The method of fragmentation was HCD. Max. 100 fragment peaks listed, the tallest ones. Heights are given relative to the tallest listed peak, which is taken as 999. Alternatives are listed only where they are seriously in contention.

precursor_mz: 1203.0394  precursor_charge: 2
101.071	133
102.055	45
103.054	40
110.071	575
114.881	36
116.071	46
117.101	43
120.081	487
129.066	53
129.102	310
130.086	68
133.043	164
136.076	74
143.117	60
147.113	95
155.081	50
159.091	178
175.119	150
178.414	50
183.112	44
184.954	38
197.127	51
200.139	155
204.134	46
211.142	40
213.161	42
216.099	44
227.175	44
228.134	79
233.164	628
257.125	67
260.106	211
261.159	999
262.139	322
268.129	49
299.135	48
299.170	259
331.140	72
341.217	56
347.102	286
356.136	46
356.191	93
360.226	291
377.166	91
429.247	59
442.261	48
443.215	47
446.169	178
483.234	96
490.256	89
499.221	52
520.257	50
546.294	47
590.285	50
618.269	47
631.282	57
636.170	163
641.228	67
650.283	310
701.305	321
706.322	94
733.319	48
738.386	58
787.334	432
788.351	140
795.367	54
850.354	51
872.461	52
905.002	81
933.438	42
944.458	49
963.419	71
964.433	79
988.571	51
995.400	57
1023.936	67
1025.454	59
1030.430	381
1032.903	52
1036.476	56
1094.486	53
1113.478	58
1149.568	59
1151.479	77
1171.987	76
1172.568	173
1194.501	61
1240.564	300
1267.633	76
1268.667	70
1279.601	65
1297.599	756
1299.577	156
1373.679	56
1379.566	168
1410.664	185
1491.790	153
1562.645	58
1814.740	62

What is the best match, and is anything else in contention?
FLVC[Carbamidomethyl]ADC[Carbamidomethyl]EIGPIGWHC[Carbamidomethyl]LDDK [0.99]

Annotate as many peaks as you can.
147.11 = y1 +K; 262.14 = y2 +D; 377.17 = y3 +D; 490.26 = y4 +L; 650.28 = y5 +C[Carbamidomethyl]; 787.33 = y6 +H; 1030.43 = y8 +GW; 1240.56 = y10 +PI; 1297.60 = y11 +G; 1410.66 = y12 +I; 261.16 = b2 +FL; 360.23 = b3 +V; 520.26 = b4 +C[Carbamidomethyl]; 706.32 = b6 +AD; 995.40 = b8 +C[Carbamidomethyl]E; 129.10 = y1-H2O; 130.09 = y1-NH3; 1279.60 = y11-H2O; 233.16 = a2; 155.08 = internal GP; 211.14 = internal PI; 213.16 = internal LV; 260.11 = internal VC[Carbamidomethyl]; 331.14 = internal VC[Carbamidomethyl]A; 347.10 = internal C[Carbamidomethyl]AD; 446.17 = internal VC[Carbamidomethyl]AD; 102.06 = imm. E; 110.07 = imm. H; 120.08 = imm. F; 133.04 = imm. C(cam); 159.09 = imm. W

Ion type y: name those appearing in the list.
y1, y2, y3, y4, y5, y6, y8, y10, y11 and y12.

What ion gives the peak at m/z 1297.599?
Peak m/z 1297.599 -> y11: the last 11 residues (GPIGWHCLDDK), charge 1+.

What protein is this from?
Guanine nucleotide exchange factor MSS4 (RABIF, P47224), residues 91 to 110.